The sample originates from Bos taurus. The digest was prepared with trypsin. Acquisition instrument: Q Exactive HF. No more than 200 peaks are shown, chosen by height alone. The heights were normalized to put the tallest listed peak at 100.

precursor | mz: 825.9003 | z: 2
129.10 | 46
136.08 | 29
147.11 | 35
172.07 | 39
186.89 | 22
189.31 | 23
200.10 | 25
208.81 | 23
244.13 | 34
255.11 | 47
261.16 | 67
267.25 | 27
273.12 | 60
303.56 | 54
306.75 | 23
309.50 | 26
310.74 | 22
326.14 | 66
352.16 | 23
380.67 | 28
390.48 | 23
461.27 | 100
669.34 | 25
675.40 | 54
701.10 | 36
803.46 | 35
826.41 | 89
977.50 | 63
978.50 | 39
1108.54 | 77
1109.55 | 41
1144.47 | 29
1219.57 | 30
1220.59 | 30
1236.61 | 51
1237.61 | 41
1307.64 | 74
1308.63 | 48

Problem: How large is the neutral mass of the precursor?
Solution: (m/z − 1.00728) × 2 = 1649.786 Da.

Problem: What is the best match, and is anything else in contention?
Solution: GNTAAQMC(pam)QTLSLNK, near certain, 99%

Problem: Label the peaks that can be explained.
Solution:
147.11 → y1
261.16 → y2
461.27 → y4
675.40 → y6
803.46 → y7
977.50 → y8
1108.54 → y9
1236.61 → y10
1307.64 → y11
172.07 → b2
273.12 → b3
129.10 → y1-H2O
244.13 → y2-NH3
1219.57 → y10-NH3
255.11 → b3-H2O
326.14 → b4-H2O
200.10 → AQ internal
978.50 → y8 isotope
1109.55 → y9 isotope
1308.63 → y11 isotope

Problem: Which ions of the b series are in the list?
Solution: b2 and b3.

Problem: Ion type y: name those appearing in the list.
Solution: y1, y2, y4, y6, y7, y8, y9, y10 and y11.